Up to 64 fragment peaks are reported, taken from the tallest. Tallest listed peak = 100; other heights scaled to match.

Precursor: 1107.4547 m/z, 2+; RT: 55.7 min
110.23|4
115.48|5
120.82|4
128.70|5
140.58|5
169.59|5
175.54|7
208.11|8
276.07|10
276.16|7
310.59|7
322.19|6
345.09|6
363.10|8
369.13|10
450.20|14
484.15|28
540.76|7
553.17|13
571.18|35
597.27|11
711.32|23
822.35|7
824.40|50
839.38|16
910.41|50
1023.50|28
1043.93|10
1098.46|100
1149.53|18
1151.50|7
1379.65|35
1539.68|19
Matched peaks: 276.16 is y2, 450.20 is y3, 597.27 is y4, 711.32 is y5, 839.38 is y6, 910.41 is y7, 1023.50 is y8, 1379.65 is y11, 1539.68 is y12, 822.35 is y6-NH3, 208.11 is b2-H2O, 369.13 is b3-NH3, 484.15 is b4-NH3, 571.18 is b5-NH3, 1098.46 is prec-H2O^2+, 276.07 is int. C(cam)D, 363.10 is int. C(cam)DS
Possible identities:
- QPC(cam)DSSC(cam)PC(cam)VIAQNFC(pam)EK | 90%
Modified residues: carbamidomethylation on C3, carbamidomethylation on C7, carbamidomethylation on C9 and propionamide on C16
Theoretical neutral mass: 2212.9010 Da
Share of listed intensity explained: 72%
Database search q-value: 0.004
Protein: Histone-lysine N-methyltransferase EZH2 (EZH2, Q15910)
Position in protein: 528-545
Organism: Homo sapiens
Measured neutral mass: 2212.895 Da

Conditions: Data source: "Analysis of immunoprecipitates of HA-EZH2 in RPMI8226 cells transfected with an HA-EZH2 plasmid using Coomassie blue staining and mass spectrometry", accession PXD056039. Species of origin: Homo sapiens. The sample: strain: RPMI8226; material: myeloma cell line immunoprecipitate; genotype: transfected with HA-EZH2 plasmid; treatment: anti-HA immunoprecipitation (bait HA-EZH2); extract: anti-HA immunoprecipitate, SDS-PAGE gel band, trypsin digest. Proteolysis was carried out with trypsin. Peptides were fragmented with HCD and the spectra were recorded on LTQ Orbitrap.